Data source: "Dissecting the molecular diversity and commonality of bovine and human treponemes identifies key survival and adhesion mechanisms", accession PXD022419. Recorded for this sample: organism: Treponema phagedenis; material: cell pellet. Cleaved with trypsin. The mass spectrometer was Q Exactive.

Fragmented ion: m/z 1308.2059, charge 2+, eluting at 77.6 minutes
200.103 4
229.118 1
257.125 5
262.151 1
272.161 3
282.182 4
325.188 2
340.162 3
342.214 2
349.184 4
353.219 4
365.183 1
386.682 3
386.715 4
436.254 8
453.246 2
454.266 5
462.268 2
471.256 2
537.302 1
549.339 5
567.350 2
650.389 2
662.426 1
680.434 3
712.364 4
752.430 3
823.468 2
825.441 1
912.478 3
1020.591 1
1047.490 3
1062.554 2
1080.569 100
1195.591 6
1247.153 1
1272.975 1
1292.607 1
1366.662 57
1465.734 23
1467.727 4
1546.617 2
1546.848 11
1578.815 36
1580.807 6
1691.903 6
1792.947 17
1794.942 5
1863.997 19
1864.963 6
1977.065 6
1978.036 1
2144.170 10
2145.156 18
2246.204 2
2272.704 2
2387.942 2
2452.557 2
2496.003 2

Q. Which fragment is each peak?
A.
- b_2, 200.103
- b_3, 257.125
- y_2, 262.151
- internal GIT, 272.161
- internal PAL, 282.182
- y_3, 349.184
- internal PALA, 353.219
- b_5-H2O, 453.246
- internal PALAT, 454.266
- y_4, 462.268
- b_5, 471.256
- internal PALATI, 567.350
- y_6, 712.364
- b_8, 752.430
- b_9, 823.468
- y_7, 825.441
- y_8, 912.478
- y_10-H2O, 1062.554
- y_10, 1080.569
- y_11, 1195.591
- y_12-NH3, 1292.607
- y_13, 1366.662
- y_14, 1465.734
- y_15, 1578.815
- y_16, 1691.903
- y_17, 1792.947
- y_18, 1863.997
- y_19, 1977.065
- y_21, 2145.156
- y_22, 2246.204

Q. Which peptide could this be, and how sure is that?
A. AQGITPALATILVGNDPASLSYISSR
Assignment confidence: secure
Also possible: none